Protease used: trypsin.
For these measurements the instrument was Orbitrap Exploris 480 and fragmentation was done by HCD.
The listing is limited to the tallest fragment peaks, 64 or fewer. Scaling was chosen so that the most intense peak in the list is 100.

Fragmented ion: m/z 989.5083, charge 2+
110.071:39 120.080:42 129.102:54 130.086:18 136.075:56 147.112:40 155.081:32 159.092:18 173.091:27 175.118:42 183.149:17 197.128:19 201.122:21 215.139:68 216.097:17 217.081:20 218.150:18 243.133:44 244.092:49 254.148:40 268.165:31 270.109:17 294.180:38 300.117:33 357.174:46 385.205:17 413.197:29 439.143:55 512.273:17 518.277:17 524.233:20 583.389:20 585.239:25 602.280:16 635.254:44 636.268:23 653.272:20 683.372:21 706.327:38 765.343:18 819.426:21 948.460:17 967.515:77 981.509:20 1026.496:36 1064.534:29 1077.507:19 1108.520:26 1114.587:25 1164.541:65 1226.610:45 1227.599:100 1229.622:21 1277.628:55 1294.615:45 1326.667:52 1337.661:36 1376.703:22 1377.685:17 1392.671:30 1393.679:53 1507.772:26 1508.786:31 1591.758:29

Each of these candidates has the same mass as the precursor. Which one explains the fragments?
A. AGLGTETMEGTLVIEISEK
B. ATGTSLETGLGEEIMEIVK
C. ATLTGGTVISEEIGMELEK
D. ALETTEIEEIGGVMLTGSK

Choose C, ATLTGGTVISEEIGMELEK. b and y ions matched to peaks: 1 for A, 2 for B, 10 for C and 1 for D.

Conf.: 0.99
Interpreted peaks: 1164.541 y10, 1277.628 y11, 129.102 y1-H2O, 147.112 y1, 155.081 b2-H2O, 268.165 b3-H2O, 1591.758 y15, 173.091 b2, 1376.703 y12, 683.372 b8-H2O, 819.426 y7, 1077.507 y9, 130.086 y1-NH3, 518.277 y4, 948.460 y8